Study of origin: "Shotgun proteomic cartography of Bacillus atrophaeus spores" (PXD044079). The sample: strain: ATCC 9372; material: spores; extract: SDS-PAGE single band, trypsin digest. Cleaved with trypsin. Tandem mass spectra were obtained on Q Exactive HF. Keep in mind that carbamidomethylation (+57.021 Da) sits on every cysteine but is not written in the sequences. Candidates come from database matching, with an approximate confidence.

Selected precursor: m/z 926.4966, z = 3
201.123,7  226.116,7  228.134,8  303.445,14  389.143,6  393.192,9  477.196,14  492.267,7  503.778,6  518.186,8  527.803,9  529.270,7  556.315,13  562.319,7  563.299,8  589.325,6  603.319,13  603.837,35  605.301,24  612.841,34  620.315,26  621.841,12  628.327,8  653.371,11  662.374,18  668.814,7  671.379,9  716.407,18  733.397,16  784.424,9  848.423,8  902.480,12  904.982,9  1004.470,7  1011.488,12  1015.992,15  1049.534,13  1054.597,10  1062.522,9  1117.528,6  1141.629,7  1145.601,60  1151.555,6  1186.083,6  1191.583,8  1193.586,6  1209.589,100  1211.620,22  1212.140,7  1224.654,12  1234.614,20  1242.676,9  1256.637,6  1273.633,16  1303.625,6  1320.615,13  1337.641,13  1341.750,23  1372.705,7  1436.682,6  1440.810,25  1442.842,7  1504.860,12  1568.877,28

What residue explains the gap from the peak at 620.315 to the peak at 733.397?
Delta = 113.082; match: leucine or isoleucine (L/I) (residue mass 113.084).

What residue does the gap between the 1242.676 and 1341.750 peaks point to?
Gap of 99.074 observed, consistent with residue mass 99.068 for valine (V).

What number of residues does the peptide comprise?
Peptide length = 25 residues.

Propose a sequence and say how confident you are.
LSLM[Oxidation]VRPQLSTVVQPTYDIGAVAM[Oxidation]R
ID confidence: 0.99

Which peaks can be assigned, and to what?
b2 (201.123), int. PQ (226.116), int. VQ (228.134), y3 (393.192), int. PTYD (477.196), y4 (492.267), b9(2+) (527.803), y6-64 (556.315), b10-18(2+) (562.319), y5 (563.299), y11(2+) (605.301), b11-18(2+) (612.841), y6 (620.315), b11(2+) (621.841), b12-18(2+) (662.374), b12(2+) (671.379), b6 (716.407), y7 (733.397), y8-64 (784.424), y8 (848.423), y9 (1011.488), b9 (1054.597), b10 (1141.629), y11-18 (1191.583), y11 (1209.589), b11-18 (1224.654), b11 (1242.676), y12-17 (1320.615), y12 (1337.641), b12 (1341.750), b13 (1440.810), b14 (1568.877)

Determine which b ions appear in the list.
b2, b6, b9, b10, b11, b12, b13 and b14.

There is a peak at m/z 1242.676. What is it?
The identity of the m/z 1242.676 peak is b11: the first 11 residues (LSLMVRPQLST), charge 1+.

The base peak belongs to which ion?
Peak m/z 1209.589 -> y11: the last 11 residues (PTYDIGAVAMR), charge 1+.